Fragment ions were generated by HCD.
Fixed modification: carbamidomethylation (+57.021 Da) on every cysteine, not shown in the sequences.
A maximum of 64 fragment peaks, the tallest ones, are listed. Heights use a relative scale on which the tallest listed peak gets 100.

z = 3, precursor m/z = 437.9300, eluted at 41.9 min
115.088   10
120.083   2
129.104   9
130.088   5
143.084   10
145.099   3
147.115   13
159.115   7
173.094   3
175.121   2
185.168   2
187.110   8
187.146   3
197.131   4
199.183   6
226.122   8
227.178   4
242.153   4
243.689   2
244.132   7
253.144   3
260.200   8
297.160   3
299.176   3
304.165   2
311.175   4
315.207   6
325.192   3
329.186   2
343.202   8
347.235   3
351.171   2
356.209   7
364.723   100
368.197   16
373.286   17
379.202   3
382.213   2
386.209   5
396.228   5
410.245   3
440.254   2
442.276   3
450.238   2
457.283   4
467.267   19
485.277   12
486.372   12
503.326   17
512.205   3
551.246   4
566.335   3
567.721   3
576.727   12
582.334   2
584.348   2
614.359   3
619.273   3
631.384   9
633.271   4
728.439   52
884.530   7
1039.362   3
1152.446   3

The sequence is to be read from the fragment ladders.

A neutral mass of 1310.768 Da follows from the precursor at m/z 437.9300 with charge 3+.

The y ladder begins at 19.018 (water plus a proton) and is read from the C-terminus:
y1 147.115: +128.097 = K
y2 260.200: +113.085 = L/I
y3 347.235: +87.035 = S
y 503.326: +156.091 = possibly R, or G + V (order not shown)
y 631.384: +128.058 = Q
y 728.439: +97.055 = P
y 884.530: +156.091 = possibly R, or G + V (order not shown)
Gap from the last y ion to MH+: 427.25 = a gap, left open

Reading the b ions from the N-terminus, with a proton (1.007) as the start:
b2 143.084: +142.077 = tentatively A + A
b3 242.153: +99.069 = V
b4 329.186: +87.033 = S
b 485.277: +156.091 = possibly R, or G + V (order not shown)
b 584.348: +99.071 = V

The complement of y 884.530 lies 99.07 from b 329.186: V
The complement of y 884.530 lies 57.02 from b 485.277: G

That gives {142.077}VSVGVPQ{156.091}SLK; these steps do not settle the rest. Mass does not tell L from I, so L stands for either.

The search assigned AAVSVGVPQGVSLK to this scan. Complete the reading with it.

142.077: AA, 142.074 by calculation
156.091: GV, 156.090 by calculation
Calculated mass 1310.756 Da; observed 1310.768 Da.

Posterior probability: 0.99
Fragment matches: 115.088 is a2, 129.104 is y1-18, 130.088 is y1-17, 143.084 is b2, 147.115 is y1, 159.115 is VS-28 internal, 187.110 is VS internal, 197.131 is VP internal, 226.122 is PQ internal, 242.153 is b3, 244.132 is SVG internal, 260.200 is y2, 311.175 is b4-18, 325.192 is VPQ internal, 329.186 is b4, 343.202 is VSVG internal, 347.235 is y3, 356.209 is y7-17^2+, 364.723 is y7^2+, 382.213 is GVPQ internal, 410.245 is b5-18, 457.283 is a6, 467.267 is b6-18, 485.277 is b6, 503.326 is y5, 566.335 is b7-18, 582.334 is PQGVSL internal, 584.348 is b7, 614.359 is y6-17, 631.384 is y6, 728.439 is y7, 884.530 is y9